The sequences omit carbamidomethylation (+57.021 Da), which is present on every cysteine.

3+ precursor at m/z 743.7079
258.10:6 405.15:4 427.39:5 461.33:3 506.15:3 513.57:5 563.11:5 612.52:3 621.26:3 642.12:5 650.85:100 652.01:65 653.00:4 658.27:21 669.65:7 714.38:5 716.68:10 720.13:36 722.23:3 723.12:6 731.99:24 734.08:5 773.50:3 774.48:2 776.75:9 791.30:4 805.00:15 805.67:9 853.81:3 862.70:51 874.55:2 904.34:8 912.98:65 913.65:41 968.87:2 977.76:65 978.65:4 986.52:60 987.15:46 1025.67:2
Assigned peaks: 427.39 y7^2 | 1025.67 y9 | 563.11 y10^2 | 612.52 y11^2 | 669.65 y12^2 | 720.13 y13^2 | 776.75 y14^2 | 805.00 y15^2 | 862.70 y16^2 | 912.98 y17^2 | 986.52 y18^2 | 658.27 y18^3 | 258.10 b2 | 405.15 b3 | 506.15 b4 | 621.26 b5 | 791.30 b7 | 904.34 y17-18^2 or y17-17^2
Best candidate: AWM[Oxidation]TN[Deamidated]GITNVVGDNTRPPLR
Estimated confidence: 98%
Modified residues: oxidation on M3 and deamidation on N5; Elemental formula: C95H153N29O31S; Cleavages seen: 11 of 19; Neutral mass: 2228.102 Da; Order not shown by the fragments: A1-W2, G12-D13, N14-R20

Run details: The specimen is from Verticillium longisporum. Digestion enzyme: trypsin. Fragment spectra were generated by CID and measured on LTQ Orbitrap Velos. The fragment scans are low resolution (about ±0.5 m/z).